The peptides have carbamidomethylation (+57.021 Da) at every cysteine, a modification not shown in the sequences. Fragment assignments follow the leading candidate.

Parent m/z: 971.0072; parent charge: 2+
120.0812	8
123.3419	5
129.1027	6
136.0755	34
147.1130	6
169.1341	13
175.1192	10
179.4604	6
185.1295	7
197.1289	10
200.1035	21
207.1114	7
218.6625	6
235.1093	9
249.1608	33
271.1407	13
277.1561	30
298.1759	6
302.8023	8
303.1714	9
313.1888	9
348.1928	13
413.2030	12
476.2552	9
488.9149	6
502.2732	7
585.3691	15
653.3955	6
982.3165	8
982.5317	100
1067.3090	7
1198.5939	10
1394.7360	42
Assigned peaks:
- y1 +R, 175.1192
- y5, 585.3691
- y9, 982.5317
- y11 +TD, 1198.5939
- y13 +PV, 1394.7360
- b2 +YL, 277.1561
- b3 +A, 348.1928
- b4 +Q, 476.2552
- a2, 249.1608
- PV-CO internal, 169.1341
- LA internal, 185.1295
- PV internal, 197.1289
- AQ internal, 200.1035
- AQA internal, 271.1407
- PVT internal, 298.1759
- LAQ internal, 313.1888
- PVTD internal, 413.2030
- Y immonium, 136.0755
Best match: YLAQAPVTDPEGNPTIVR
Posterior probability: 0.90
Theoretical neutral mass: 1940.0003 Da
Matched intensity: 79%
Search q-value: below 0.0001
Stretches of unproven order: Y1-L2, P6-V7, T8-D9, P10-N13, P14-V17

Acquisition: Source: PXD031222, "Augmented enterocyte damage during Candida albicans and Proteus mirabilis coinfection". Species in the dataset: Candida albicans and Proteus mirabilis HI4320. Sample conditions: strain: HI4320; medium: KBM cell culture medium; treatment: none (unconditioned medium); time: 5 h. Digestion protease: trypsin. MS/MS acquired on Q Exactive HF.